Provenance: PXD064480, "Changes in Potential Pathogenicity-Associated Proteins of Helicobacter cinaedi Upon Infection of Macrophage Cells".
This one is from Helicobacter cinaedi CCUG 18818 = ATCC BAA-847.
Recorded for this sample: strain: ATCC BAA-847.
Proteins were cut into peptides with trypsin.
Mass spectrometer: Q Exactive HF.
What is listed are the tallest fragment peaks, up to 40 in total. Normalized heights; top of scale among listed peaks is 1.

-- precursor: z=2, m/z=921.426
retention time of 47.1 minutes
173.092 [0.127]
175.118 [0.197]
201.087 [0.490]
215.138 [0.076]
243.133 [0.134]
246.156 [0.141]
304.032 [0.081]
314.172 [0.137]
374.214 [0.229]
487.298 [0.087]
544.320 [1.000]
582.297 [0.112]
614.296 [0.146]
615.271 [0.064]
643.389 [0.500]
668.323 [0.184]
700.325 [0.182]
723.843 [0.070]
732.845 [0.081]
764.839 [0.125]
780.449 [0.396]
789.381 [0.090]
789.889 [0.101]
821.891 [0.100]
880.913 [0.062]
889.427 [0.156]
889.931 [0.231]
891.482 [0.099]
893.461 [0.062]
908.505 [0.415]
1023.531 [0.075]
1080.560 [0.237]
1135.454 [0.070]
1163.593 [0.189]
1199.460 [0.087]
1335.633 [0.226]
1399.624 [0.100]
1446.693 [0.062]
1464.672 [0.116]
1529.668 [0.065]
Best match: AEIEGDM(ox)GDQHVGLQAR (high)
Calculated mass: 1840.8374 Da | Matched intensity: 89% | Backbone bonds with an ion: 14 of 16 | From protein: Protein RecA (recA, A0AAI8ML62) | Residues: 153-169 | Taxon: Helicobacter cinaedi | Observed mass: 1840.837 Da
What each peak is:
mz,ion
175.118,y1
246.156,y2
374.214,y3
487.298,y4
544.320,y5
643.389,y6
780.449,y7
908.505,y8
1023.531,y9
1080.560,y10
614.296,y11 2+
1399.624,y13
700.325,y13 2+
764.839,y14 2+
201.087,b2
314.172,b3
615.271,b6
1199.460,b11
891.482,y8-NH3
1163.593,y11-CH4SO
582.297,y11-CH4SO 2+
1335.633,y13-CH4SO
668.323,y13-CH4SO 2+
1464.672,y14-CH4SO
732.845,y14-CH4SO 2+
173.092,a2
889.427,prec-CH4SO 2+
215.138,internal EI-CO
243.133,internal EI
889.931,prec-CH4SO 2+ 13C